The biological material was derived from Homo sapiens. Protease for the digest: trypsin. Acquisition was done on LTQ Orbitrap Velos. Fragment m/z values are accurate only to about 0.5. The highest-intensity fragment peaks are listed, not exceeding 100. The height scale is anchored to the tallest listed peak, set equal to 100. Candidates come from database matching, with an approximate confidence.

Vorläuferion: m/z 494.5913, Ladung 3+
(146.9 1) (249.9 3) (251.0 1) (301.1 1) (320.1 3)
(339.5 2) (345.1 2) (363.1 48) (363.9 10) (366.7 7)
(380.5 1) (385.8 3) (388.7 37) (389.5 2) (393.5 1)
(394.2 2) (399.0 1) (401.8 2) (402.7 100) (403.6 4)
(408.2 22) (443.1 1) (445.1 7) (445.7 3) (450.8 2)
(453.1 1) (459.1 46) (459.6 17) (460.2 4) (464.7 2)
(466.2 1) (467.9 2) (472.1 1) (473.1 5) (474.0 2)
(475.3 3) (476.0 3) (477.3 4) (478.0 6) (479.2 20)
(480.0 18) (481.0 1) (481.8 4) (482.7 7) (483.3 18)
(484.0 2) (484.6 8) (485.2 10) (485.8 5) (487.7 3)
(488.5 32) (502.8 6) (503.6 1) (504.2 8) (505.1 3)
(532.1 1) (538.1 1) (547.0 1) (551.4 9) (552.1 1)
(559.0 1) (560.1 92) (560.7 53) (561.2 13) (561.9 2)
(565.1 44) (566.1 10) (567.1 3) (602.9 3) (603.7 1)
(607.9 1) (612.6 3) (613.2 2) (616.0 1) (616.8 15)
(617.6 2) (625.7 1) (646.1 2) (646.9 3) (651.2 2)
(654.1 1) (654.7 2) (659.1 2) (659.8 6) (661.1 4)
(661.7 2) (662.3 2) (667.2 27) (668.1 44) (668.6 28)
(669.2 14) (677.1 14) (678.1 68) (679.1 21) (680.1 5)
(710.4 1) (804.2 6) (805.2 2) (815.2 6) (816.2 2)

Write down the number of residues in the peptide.
12 residues long.

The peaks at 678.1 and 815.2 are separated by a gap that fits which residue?
The separation is 137.1, consistent with histidine (H) at residue mass 137.1.

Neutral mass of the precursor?
First m/z − 1.00728, then × 3: 1480.752 Da.

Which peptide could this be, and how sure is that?
TRFVYHLSDLCK [99%]

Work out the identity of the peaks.
249.9 is y2; 363.1 is y3; 363.9 is y3 iso1; 402.7 is b6++; 408.2 is y7++; 459.1 is b7++; 478.0 is y4; 488.5 is precursor-H2O+++; 502.8 is b8++; 504.2 is b4; 505.1 is b4 iso1; 551.4 is b9-H2O++; 560.1 is b9++; 565.1 is y5; 566.1 is y5 iso1; 616.8 is b10++; 667.2 is b5; 668.1 is b11++; 678.1 is y6; 679.1 is y6 iso1; 804.2 is b6; 805.2 is b6 iso1; 815.2 is y7; 816.2 is y7 iso1